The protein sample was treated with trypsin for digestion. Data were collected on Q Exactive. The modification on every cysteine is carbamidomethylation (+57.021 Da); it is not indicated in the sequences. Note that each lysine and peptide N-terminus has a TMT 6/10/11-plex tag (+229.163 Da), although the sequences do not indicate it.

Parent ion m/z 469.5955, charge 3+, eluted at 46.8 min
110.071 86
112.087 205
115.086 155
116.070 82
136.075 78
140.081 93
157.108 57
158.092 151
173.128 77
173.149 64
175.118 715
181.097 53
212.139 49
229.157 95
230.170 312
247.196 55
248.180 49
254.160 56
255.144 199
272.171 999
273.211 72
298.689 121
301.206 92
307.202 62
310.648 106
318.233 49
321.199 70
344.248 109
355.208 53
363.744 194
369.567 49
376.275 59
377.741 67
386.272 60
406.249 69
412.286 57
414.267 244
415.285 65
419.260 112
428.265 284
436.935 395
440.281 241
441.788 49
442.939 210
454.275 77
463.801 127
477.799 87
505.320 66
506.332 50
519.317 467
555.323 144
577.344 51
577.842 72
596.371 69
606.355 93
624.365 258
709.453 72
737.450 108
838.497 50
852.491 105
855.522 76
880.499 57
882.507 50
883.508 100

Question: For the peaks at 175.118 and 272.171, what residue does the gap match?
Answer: The gap comes to 97.053. The residue that fits is proline (P), residue mass 97.053.

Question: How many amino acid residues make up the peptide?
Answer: 10 residues in total.

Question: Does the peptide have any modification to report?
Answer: Yep: phosphorylation on T8.

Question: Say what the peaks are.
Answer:
| m/z | ion |
|---|---|
| 272.171 | y2 |
| 175.118 | y1 |
| 519.317 | b8-H3PO4^2 |
| 436.935 | prec-H3PO4^3 |
| 230.170 | intact tag |
| 428.265 | b6^2 |
| 624.365 | b4-NH3 |
| 440.281 | b2-NH3 |
| 112.087 | imm R-NH3 |
| 255.144 | y2-NH3 |
| 158.092 | y1-NH3 |
| 555.323 | y5-H3PO4 |
| 419.260 | b6-H2O^2 |
| 737.450 | b5-NH3 |
| 852.491 | y8-H3PO4 |
| 229.157 | b2^2 |
| 301.206 | b1 |
| 477.799 | b7^2 |
| 454.275 | y4-H3PO4 |
| 855.522 | b6 |
| 273.211 | a1 |
| 321.199 | b4^2 |
| 377.741 | b5^2 |
| 157.108 | y1-H2O |
| 254.160 | y2-H2O |
| 355.208 | y3-H3PO4 |
| 838.497 | b6-NH3 |

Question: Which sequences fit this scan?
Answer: ARPSLTVT[+79.9663]PR
Match probability: 99%

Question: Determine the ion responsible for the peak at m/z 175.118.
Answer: That's y1 at m/z 175.118, in other words the last residue (R), charge 1+.